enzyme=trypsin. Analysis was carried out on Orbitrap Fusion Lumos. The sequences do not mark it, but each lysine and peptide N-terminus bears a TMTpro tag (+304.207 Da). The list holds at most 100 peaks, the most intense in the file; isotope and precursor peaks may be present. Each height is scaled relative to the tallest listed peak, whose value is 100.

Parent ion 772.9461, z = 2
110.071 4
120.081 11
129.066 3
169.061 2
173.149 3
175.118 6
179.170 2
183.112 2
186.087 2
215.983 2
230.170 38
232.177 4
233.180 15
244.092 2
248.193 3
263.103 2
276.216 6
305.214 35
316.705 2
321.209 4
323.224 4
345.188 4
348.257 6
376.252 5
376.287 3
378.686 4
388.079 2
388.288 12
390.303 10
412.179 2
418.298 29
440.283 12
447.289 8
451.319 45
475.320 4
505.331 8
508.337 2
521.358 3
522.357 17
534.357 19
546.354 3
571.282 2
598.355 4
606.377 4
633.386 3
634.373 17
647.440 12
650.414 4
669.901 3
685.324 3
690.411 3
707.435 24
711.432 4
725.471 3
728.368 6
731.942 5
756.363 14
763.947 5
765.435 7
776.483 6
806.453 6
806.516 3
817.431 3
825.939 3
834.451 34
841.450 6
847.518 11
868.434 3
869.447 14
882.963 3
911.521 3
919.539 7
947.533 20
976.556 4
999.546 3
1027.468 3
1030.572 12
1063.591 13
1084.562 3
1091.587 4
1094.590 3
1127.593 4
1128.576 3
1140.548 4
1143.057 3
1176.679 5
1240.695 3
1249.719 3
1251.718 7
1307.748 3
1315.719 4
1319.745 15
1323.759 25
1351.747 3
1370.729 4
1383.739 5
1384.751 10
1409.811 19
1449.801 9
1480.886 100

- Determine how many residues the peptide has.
  8 residues.

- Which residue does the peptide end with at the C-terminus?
  Lysine (K)

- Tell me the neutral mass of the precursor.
  The calculation (m/z − 1.00728) × 2 returns 1543.878 Da.

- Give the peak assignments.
  cleaved tag 305.214
a1 390.303
b1 418.298
y1 451.319
b2 505.331
y2-CH4SO 534.357
y2 598.355
a3 606.377
b3 634.373
y3-CH4SO 647.440
y3 711.432
precursor-H2O++ 763.947
y4-CH4SO 776.483
a5 806.453
b5 834.451
y5-CH4SO 847.518
y5 911.521
a6 919.539
b6 947.533
b7-CH4SO 1030.572
y7-CH4SO 1063.591
y7 1127.593

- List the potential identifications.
  LSEAELM[Oxidation]K
Posterior probability: 99%
Next best: none

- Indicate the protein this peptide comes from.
  Optineurin (Optn, Q8K3K8), residues 323 to 330.